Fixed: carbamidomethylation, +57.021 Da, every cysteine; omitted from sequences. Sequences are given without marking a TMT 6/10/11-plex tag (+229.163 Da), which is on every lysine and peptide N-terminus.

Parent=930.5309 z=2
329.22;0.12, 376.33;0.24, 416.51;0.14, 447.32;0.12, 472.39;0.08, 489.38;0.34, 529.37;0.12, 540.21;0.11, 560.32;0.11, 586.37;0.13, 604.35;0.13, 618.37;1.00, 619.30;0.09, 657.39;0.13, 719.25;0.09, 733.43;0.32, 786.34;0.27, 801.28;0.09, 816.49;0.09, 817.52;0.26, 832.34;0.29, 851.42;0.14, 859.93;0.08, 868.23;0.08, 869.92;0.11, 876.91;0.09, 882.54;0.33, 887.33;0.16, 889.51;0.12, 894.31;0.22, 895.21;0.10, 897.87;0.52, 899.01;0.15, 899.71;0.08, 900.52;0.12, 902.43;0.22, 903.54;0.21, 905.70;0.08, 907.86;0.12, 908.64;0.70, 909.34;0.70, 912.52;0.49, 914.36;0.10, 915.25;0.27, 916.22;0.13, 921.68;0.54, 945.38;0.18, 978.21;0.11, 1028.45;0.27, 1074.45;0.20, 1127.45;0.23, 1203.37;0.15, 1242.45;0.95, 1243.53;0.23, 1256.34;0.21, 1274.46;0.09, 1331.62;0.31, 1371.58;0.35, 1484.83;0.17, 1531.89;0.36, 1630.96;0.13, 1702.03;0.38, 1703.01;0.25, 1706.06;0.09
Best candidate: VSIGAEEIVDGNAK [very strong, 99%]
Mods: only the fixed ones
Formula: C75[13C]8H140N18[15N]2O27
Intensity explained: 47%
Backbone bonds with an ion: 11 of 13
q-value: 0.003
From protein: Alpha-actinin-4 (ACTN4, O43707)
Termini: one end was not made by the enzyme
Order not shown by the fragments: S2-I3, G11-N12
Peak identities: 618.37: y4 | 1242.45: b10 | 921.68: parent-H2O++ | 1531.89: y13 | 733.43: y5 | 1331.62: y11 | 832.34: y6 | 915.25: b7 | 1028.45: b8 | 786.34: b6 | 376.33: y1 | 1243.53: b10 M+1 | 1127.45: b9 | 1074.45: y8 | 945.38: y7 | 1484.83: b13 | 1203.37: y9 | 586.37: b4 | 916.22: b7 M+1 | 657.39: b5 | 529.37: b3 | 329.22: b1 | 447.32: y2 | 619.30: y4 M+1 | 1274.46: y10

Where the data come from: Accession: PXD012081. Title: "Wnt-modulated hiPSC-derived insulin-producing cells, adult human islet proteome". Material from Homo sapiens was analysed. The sample: run type: fraction series; material: hiPSC-derived pancreatic endocrine cells and adult pancreatic islets (mixed in TMT pool); extract: basic pH reversed-phase peptide fraction. The digestion used trypsin. Acquired on Orbitrap Fusion with CID. Fragment masses are of low resolution, good to about 0.5 m/z.